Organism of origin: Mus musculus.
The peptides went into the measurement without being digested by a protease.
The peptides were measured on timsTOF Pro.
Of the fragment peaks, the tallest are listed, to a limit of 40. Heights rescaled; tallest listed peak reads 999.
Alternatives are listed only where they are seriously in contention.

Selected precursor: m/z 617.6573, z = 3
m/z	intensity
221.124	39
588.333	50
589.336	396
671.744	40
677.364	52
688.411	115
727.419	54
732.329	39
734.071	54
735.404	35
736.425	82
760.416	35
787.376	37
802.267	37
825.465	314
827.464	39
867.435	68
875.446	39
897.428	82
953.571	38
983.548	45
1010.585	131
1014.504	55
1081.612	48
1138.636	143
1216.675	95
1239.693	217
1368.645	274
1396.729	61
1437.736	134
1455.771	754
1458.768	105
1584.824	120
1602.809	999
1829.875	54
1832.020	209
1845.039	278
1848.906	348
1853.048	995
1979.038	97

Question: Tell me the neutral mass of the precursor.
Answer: Applying (m/z − 1.00728) × 3 yields 1849.950 Da.

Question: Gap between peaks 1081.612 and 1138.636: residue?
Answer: The difference is 57.024, which corresponds to glycine (G), residue mass 57.021.

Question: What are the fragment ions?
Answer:
y5: 589.336
y6 +V: 688.411
y7 +H: 825.465
y8 +K: 953.571
y9 +G: 1010.585
y10 +A: 1081.612
y11 +G: 1138.636
y12 +T: 1239.693
y14 +SE: 1455.771
y15 +F: 1602.809
y16^2+ +F: 875.446
y14-H2O: 1437.736
y15-H2O: 1584.824
a2: 221.124

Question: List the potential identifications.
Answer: TFFSETGAGKHVPRAVF
Estimated confidence: very high, 99%